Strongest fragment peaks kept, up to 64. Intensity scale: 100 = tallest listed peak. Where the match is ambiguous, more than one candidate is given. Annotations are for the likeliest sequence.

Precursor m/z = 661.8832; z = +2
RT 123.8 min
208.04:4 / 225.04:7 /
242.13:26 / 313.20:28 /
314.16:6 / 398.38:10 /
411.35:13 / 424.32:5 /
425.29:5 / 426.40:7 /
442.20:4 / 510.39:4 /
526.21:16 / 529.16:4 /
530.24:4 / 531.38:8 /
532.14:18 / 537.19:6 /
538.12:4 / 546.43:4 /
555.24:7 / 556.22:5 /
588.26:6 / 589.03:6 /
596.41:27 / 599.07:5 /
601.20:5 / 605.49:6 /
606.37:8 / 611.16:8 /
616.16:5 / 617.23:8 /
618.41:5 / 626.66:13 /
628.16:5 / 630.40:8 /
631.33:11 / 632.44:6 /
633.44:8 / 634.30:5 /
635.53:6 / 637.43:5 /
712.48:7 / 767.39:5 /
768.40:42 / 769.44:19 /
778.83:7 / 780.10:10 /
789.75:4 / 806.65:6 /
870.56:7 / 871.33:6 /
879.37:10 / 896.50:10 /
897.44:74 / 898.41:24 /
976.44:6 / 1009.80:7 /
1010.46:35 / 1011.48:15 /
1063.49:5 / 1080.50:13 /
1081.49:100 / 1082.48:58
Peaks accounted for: 411.35 y3, 526.21 y4, 768.40 y6, 897.44 y7, 1010.46 y8, 1081.49 y9, 605.49 y10++, 242.13 b2, 313.20 b3, 426.40 b4, 555.24 b5, 637.43 y5-H2O, 879.37 y7-H2O, 1063.49 y9-H2O, 596.41 y10-H2O++, 225.04 b2-NH3, 537.19 b5-H2O, 398.38 a4, 769.44 y6 iso1, 898.41 y7 iso1, 1011.48 y8 iso1, 1082.48 y9 iso1
Peptide: IQAIELEDLLR[Label:13C(6)15N(4)] (99%)
Chemical formula: C52[13C]6H101N11[15N]4O19; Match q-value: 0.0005; Source protein: Biglycan (BGN, P21810); Organism: Homo sapiens; Residues the ladder does not order: L6-E7, L9-R11

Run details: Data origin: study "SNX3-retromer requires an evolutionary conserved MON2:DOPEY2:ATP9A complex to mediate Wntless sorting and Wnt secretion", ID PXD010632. Organism of origin: Homo sapiens. Sample conditions: strain: RPE-1; material: cell lysate; extract: GFP nanotrap immunoprecipitation; silac channels: GFP (light), GFP-SNX3 (medium), GFP-SNX12 (heavy). Proteins were subjected to digestion with trypsin. Precursors were fragmented using CID; instrument: LTQ Orbitrap Velos. Fragment masses are of low resolution, good to about 0.5 m/z.